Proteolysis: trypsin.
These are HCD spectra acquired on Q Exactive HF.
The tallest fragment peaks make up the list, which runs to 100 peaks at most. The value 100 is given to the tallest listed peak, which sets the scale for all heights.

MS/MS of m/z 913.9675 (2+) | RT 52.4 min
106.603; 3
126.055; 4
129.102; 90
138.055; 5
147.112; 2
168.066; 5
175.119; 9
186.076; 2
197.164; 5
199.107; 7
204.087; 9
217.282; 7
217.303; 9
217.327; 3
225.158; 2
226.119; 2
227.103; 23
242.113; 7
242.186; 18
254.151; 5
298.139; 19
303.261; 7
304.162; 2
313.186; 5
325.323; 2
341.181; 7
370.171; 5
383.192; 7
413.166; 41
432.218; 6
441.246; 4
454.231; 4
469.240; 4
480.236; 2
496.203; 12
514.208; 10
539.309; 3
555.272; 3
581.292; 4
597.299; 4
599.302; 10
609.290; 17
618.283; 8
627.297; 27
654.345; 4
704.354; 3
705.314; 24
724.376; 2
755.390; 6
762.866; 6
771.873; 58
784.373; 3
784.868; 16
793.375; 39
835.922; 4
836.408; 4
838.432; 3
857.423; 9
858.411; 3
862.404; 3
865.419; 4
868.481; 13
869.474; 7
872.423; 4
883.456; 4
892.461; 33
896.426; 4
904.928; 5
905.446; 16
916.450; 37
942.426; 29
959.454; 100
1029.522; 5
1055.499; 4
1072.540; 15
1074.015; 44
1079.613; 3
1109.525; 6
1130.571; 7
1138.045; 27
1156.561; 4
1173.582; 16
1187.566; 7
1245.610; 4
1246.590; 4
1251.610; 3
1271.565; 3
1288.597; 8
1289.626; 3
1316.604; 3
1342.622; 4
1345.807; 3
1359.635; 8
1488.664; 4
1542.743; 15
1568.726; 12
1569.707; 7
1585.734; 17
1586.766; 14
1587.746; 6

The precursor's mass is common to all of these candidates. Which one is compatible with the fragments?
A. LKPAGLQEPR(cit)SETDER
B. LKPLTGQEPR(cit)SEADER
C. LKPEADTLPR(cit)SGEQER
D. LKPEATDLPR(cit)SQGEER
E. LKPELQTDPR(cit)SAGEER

C. Looking at matched b and y ions, we get 8 for A, 7 for B, 21 for C, 19 for D and 9 for E.

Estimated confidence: 0.90
Assignments: [(175.119, "y1"), (225.158, "b2-NH3"), (242.186, "b2"), (298.139, "internal-PEA"), (304.162, "y2"), (413.166, "internal-PEAD"), (432.218, "y3"), (480.236, "y8(2+)"), (539.309, "b5"), (618.283, "y5"), (627.297, "internal-PEADTL"), (654.345, "b6"), (705.314, "y6"), (755.390, "b7"), (784.373, "y14-H2O(2+)"), (784.868, "y14-NH3(2+)"), (793.375, "y14(2+)"), (857.423, "y15(2+)"), (862.404, "y7"), (868.481, "b8"), (905.446, "p-NH3(2+)"), (942.426, "y8-NH3"), (959.454, "y8"), (1055.499, "y9-NH3"), (1072.540, "y9"), (1156.561, "y10-NH3"), (1173.582, "y10"), (1271.565, "y11-NH3"), (1288.597, "y11"), (1342.622, "y12-NH3"), (1359.635, "y12"), (1488.664, "y13"), (1568.726, "y14-NH3"), (1585.734, "y14")]